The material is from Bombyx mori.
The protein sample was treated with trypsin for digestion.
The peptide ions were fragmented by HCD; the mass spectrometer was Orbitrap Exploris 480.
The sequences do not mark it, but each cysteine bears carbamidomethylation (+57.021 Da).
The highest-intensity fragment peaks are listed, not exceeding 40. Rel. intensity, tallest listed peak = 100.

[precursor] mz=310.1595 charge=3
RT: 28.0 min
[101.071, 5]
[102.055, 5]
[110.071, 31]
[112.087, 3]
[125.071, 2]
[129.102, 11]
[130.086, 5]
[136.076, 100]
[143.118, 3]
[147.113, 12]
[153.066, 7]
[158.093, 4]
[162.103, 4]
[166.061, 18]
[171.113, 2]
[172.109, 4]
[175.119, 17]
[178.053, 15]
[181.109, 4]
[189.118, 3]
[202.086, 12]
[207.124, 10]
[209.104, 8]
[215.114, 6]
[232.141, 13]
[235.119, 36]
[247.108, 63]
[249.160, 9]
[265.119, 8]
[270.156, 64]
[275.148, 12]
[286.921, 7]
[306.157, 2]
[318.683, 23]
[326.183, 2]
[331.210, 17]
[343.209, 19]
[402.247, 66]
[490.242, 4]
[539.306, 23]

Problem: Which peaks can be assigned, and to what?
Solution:
y1 +R 175.12
y2 +G 232.14
y3 +V 331.21
y4 +A 402.25
y5 +H 539.31
y5^2+ 270.16
y6^2+ +P 318.68
y1-17 158.09
y2-17 215.11
a1 102.06
a2 265.12
AV-28 internal 143.12
AV internal 171.11
HA-28 internal 181.11
PH-28 internal 207.12
HA internal 209.10
PH internal 235.12
PHA internal 306.16
Imm-H 110.07
Imm-R-17 112.09
Imm-Y 136.08

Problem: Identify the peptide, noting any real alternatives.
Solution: EYPHAVGR (prob. 99%)

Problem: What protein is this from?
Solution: Dolichyl-diphosphooligosaccharide--protein glycosyltransferase 48 kDa subunit (778504, A0FDQ5), residues 208 to 215.

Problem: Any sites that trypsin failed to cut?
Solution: None.